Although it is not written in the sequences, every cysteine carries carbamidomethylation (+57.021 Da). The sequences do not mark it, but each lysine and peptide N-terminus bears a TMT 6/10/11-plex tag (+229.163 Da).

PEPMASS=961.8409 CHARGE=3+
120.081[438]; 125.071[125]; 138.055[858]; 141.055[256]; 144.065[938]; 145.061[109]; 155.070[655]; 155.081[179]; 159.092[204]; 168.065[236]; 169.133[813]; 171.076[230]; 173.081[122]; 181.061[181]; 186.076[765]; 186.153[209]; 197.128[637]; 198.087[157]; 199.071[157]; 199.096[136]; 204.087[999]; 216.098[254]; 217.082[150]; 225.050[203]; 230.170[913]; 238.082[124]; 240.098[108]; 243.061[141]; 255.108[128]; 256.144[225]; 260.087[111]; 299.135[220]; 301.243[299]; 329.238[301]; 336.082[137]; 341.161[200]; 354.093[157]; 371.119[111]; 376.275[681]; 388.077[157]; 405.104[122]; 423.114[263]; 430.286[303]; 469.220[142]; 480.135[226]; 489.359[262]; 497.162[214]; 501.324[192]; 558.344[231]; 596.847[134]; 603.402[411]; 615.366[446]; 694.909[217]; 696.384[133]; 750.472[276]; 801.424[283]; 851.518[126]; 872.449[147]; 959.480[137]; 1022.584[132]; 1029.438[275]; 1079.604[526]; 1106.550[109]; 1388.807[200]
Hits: {"VTAGGPCSFGSGSTPVIGGNTFNLK": 0.99}
Modifications: only the fixed ones
Formula: C121[13C]8H205N31[15N]2O39S
Theoretical neutral mass: 2882.5002 Da
Precursor error: +0.2 ppm
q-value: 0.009
Protein: Protein jagged-1 (JAG1, P78504)
Stretches of unproven order: P6-C7, G10-T14, P15-V16, G19-N20
Fragment matches:
120.081 imm F
230.170 tag ion
301.243 a1
329.238 b1
376.275 y1
430.286 b2
489.359 y2
501.324 b3
558.344 b4
596.847 y9++
603.402 y3
615.366 b5
694.909 y11++
750.472 y4
851.518 y5
872.449 b7
959.480 b8
1022.584 y7
1079.604 y8
1106.550 b9
1388.807 y11

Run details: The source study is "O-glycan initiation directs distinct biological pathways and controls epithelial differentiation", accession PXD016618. Sample origin: Homo sapiens. Conditions of this sample: run type: fraction series; strain: HaCaT; material: keratinocyte cell line; extract: Jacalin lectin enriched desialylated O-glycopeptides; method: TMT10plex, Orbitrap Fusion, HCD/ETD; mixed conditions: wild type, GALNT1 knockout, GALNT2 knockout, GALNT3 knockout (three clones each); fraction: high pH fraction 8. The peptides come from proteins digested with trypsin.